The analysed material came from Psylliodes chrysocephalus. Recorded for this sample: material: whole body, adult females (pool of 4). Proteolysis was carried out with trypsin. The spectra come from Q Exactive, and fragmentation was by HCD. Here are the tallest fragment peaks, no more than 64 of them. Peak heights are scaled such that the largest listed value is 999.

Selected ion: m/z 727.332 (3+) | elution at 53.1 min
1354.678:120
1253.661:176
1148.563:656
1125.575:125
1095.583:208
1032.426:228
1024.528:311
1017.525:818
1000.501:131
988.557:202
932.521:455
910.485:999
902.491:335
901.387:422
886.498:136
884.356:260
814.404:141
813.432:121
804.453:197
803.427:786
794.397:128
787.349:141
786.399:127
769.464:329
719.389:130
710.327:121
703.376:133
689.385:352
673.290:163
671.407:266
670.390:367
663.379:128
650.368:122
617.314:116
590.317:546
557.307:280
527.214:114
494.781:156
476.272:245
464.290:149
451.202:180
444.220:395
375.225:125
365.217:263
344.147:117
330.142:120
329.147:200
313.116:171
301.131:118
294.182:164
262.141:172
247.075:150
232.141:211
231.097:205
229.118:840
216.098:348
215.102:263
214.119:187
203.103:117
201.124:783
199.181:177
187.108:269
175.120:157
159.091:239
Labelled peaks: y2 = 262.141; y3 = 375.225; y4 = 476.272; y5 = 590.317; y6 = 689.385; y7 = 803.427; y8 = 902.491; y9 = 1017.525; y10 = 1148.563; b2 = 229.118; b7 = 787.349; b8 = 901.387; b9 = 1032.426; y7-17 = 786.399; y9-17 = 1000.501; b8-17 = 884.356; a2 = 201.124; internal-ET-28 = 203.103; internal-VN = 214.119; internal-TN = 216.098; internal-ET = 231.097; internal-MD = 247.075; internal-TNN = 330.142; internal-EVD = 344.147
Peptide: VEVDETNNMMDVNVNTLDK
Estimated confidence: 99%
Also possible: none
PTMs: none; Calculated monoisotopic mass: 2178.9773 Da; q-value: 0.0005; Protein: Uncharacterized protein (PSYICH_LOCUS1754, A0A9P0CJC7); Position in protein: 68-86; Organism: Psylliodes chrysocephalus; Residues the ladder does not order: V1-E2, V3-N7, D18-K19
Another precursor seems to contribute: VDNTNPYWVAFK, 2+, precursor 727.36. Ions: b2 = 215.102; y2 = 294.182; b3 = 329.147; y3 = 365.217; y4 = 464.290; y5 = 650.368; y6 = 813.432; y7 = 910.485; y8 = 1024.528; y9 = 1125.575